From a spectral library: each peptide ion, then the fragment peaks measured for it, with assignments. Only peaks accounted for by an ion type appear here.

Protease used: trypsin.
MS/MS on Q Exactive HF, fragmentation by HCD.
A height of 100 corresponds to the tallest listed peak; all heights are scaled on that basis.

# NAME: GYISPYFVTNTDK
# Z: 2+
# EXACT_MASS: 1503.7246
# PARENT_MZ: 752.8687
120.081/55 imm(F)
129.103/23 y1-H2O
130.086/7 y1-NH3
136.076/100 imm(Y)
147.113/40 y1
185.092/7 int. SP
193.097/55 a2
201.124/23 int. IS
221.092/52 b2
233.128/12 int. PY-CO
249.160/7 int. YI-CO
261.124/8 int. PY
277.155/8 int. YI
334.177/12 b3
408.190/10 int. PYF
421.207/7 b4
477.231/11 y4
495.223/7 int. SPYF
578.278/25 y5
677.346/23 y6
824.415/25 y7
1084.530/49 y9
1171.561/29 y10
1225.588/7 b11-H2O
Confidence in the match: 0.99

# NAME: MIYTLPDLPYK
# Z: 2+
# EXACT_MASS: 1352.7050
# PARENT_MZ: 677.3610
104.053/18 imm(M)
129.102/14 y1-H2O
130.086/8 y1-NH3
136.076/37 imm(Y)
147.113/15 y1
187.144/4 int. TL-CO
197.129/4 int. TL-H2O
213.087/4 int. PD
215.139/7 int. TL
217.137/100 a2
233.129/7 int. PY-CO
237.124/5 int. YT-CO
245.132/30 b2
247.108/11 int. YT-H2O
261.124/6 int. PY
265.119/7 int. YT
310.175/6 y2
326.172/10 int. LPD
389.218/2 y3-H2O
407.229/41 y3
408.195/4 b3
491.233/8 b4-H2O
509.244/4 b4
520.313/21 y4
586.290/4 int. PDLPY
732.394/36 y6
845.477/9 y7
946.526/11 y8
1109.589/16 y9
Confidence in the match: 0.99

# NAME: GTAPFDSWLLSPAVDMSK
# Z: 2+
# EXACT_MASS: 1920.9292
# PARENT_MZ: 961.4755
120.081/28 imm(F)
129.103/21 y1-H2O
130.086/6 y1-NH3
141.066/21 b2-H2O
141.102/3 int. AP-CO
147.113/16 y1
159.092/10 imm(W)
169.097/6 int. AP
212.103/23 b3-H2O
217.134/35 int. PF-CO
234.145/24 y2
245.129/17 int. PF
327.166/4 b4
360.155/100 int. PFD
365.185/27 y3
383.192/7 int. PAVD
387.202/5 int. SWL
431.193/7 int. APFD
447.188/22 int. PFDS
480.213/39 y4
514.234/3 int. PAVDM
579.281/14 y5
601.262/4 int. PAVDMS
633.269/15 int. PFDSW
658.286/5 b7-H2O
746.351/13 int. PFDSWL
747.372/86 y7
834.404/93 y8
844.364/4 b8-H2O
930.467/3 y9-NH3
947.488/68 y9
957.455/4 b9-H2O
1060.571/44 y10
1246.642/15 y11
1333.695/9 y12
1448.709/5 y13
Confidence in the match: 0.99